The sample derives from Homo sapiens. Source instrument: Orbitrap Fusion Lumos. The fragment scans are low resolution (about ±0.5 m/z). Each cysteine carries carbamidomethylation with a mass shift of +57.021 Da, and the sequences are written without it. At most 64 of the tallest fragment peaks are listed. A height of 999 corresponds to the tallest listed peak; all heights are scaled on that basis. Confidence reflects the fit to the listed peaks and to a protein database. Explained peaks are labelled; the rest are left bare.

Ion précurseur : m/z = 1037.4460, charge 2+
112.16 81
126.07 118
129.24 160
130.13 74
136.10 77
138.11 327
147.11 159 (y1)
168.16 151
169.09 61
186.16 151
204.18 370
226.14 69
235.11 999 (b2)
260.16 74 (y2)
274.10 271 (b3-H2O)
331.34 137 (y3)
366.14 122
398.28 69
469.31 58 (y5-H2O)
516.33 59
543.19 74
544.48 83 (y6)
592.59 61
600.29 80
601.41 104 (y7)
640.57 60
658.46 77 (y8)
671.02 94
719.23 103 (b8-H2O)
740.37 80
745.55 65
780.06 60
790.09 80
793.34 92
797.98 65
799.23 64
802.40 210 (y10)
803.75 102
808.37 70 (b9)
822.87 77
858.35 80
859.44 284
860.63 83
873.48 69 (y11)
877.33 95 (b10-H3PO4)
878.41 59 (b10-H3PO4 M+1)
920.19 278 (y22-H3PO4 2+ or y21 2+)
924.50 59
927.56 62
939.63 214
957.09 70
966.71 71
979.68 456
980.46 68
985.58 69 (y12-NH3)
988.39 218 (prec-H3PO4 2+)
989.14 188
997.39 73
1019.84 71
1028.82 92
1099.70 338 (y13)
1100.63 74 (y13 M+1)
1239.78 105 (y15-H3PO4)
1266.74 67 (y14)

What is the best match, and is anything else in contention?
HPGGGESDAS(ph)PEAGSGGGGVALK - highly likely

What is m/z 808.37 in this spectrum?
That peak, m/z 808.37, is b9: the first 9 residues (HPGGGESDA), charge 1+.

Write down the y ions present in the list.
y1, y2, y3, y6, y7, y8, y10, y11, y13 and y14.